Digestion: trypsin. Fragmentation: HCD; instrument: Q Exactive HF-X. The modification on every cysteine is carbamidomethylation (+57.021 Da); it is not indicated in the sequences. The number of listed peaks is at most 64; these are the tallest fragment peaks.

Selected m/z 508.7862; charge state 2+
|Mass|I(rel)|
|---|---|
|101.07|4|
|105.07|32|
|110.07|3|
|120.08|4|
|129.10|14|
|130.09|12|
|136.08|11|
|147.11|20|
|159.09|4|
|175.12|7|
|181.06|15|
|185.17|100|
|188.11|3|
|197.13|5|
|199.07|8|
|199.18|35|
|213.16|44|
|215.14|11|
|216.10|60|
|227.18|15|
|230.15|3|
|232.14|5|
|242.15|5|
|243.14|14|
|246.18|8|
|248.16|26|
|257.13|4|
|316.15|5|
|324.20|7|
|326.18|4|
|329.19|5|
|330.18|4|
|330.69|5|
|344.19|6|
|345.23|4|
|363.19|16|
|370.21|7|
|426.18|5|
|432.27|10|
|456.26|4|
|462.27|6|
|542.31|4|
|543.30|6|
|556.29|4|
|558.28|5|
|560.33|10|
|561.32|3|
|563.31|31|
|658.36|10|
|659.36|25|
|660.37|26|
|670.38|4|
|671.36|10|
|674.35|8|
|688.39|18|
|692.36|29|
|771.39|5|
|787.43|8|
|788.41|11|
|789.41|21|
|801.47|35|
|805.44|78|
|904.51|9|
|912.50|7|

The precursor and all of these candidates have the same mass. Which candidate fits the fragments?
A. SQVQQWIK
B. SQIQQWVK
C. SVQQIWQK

SQIQQWVK, candidate B.

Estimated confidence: almost certain, 99%
Assigned peaks: 101.07 -> immonium Q, 129.10 -> y1-H2O, 130.09 -> y1-NH3, 147.11 -> y1, 159.09 -> immonium W, 188.11 -> a2, 199.07 -> b2-NH3, 216.10 -> b2, 246.18 -> y2, 329.19 -> b3, 370.21 -> int. QIQ, 432.27 -> y3, 543.30 -> y4-NH3, 556.29 -> int. IQQW, 560.33 -> y4, 671.36 -> y5-NH3, 688.39 -> y5, 771.39 -> b6, 801.47 -> y6, 912.50 -> y7-NH3